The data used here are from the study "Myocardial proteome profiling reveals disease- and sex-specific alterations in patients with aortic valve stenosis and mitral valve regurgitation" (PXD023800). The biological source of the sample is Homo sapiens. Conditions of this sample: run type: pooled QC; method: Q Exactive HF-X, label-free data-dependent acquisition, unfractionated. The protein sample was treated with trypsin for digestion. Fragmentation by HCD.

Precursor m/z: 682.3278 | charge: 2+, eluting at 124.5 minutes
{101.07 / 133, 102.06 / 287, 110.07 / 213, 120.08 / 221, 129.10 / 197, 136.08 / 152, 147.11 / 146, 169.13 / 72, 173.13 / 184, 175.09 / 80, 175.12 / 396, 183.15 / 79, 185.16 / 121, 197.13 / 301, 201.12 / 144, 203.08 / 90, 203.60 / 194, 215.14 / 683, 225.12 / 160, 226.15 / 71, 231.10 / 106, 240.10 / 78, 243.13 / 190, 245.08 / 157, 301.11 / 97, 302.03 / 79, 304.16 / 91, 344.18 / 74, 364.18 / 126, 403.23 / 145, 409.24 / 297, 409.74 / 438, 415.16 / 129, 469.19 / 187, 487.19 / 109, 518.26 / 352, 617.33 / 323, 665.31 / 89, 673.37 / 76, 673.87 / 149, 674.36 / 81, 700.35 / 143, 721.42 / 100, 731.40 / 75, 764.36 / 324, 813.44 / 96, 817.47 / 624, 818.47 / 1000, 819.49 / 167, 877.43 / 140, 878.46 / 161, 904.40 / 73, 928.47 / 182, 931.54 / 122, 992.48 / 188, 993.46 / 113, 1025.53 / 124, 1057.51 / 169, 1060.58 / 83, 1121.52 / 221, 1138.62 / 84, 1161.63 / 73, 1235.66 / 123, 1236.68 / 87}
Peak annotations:
mz,ion
175.12,y1 +R
304.16,y2 +E
403.23,y3 +V
518.26,y4 +D
617.33,y5 +V
764.36,y6 +M[+15.9949]
992.48,y8 +DL
1121.52,y9 +E
243.13,b2 +EI
928.47,y8-CH4SO
1057.51,y9-CH4SO
225.12,b2-H2O
469.19,b4-H2O
102.06,a1
215.14,a2
344.18,a3
Suggested sequence: EIEDLM[+15.9949]VDVER [high]
Formula: C56H94N14O23S
Calculated mass: 1362.6337 Da
Error: +5.4 ppm
Matched intensity: 34%
Backbone bonds with an ion: 8 of 10
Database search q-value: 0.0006
Observed mass: 1362.641 Da
Order not shown by the fragments: E1-I2, D4-L5